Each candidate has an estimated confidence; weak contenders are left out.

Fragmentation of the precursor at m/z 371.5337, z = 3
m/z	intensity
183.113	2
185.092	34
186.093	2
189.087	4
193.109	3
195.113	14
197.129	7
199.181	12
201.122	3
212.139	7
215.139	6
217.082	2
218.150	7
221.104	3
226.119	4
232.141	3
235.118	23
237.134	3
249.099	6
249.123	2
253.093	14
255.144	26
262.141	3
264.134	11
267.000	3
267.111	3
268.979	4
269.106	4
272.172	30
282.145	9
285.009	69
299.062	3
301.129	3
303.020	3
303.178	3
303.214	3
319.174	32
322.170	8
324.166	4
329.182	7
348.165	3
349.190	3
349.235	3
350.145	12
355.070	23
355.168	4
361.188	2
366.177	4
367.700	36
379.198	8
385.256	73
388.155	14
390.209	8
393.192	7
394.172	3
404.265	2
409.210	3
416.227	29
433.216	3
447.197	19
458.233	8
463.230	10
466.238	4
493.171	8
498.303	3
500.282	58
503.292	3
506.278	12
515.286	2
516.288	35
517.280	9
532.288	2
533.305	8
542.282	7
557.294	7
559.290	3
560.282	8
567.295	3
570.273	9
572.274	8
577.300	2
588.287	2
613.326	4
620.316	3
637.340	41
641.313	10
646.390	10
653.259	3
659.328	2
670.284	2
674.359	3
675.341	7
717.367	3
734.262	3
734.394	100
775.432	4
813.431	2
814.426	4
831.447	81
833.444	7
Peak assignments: 272.172 y2; 385.256 y3; 500.282 y4; 637.340 y5; 319.174 y5++; 734.394 y6; 367.700 y6++; 831.447 y7; 416.227 y7++; 185.092 b2; 282.145 b3; 379.198 b4; 255.144 y2-NH3; 620.316 y5-NH3; 717.367 y6-NH3; 813.431 y7-H2O; 814.426 y7-NH3; 264.134 b3-H2O; 361.188 b4-H2O; 195.113 internal PP; 235.118 internal PH; 253.093 internal HD; 350.145 internal PHD; 366.177 internal HDL; 447.197 internal PPHD; 463.230 internal PHDL; 560.282 internal PPHDL
Best candidate: PSPPPHDLPR
ID confidence: confident
Error: +1.6 ppm
Bond coverage: 7 of 9
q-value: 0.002
Protein match: Uncharacterized protein (LMXM_13_0850, E9APA9)
Residues: 286-295
Organism: Leishmania mexicana

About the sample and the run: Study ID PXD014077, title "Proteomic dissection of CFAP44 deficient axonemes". The analysed material came from Leishmania mexicana MHOM/GT/2001/U1103. The sample: strain: MHOM/GT/2001/U1103 Cas9 T7; material: flagellar skeletons (axonemes) of promastigotes; genotype: parental (Cas9 T7); extract: detergent- and salt-insoluble flagellar skeleton fraction. The proteins were cleaved with trypsin. Tandem mass spectra were obtained on Q Exactive by means of HCD fragmentation.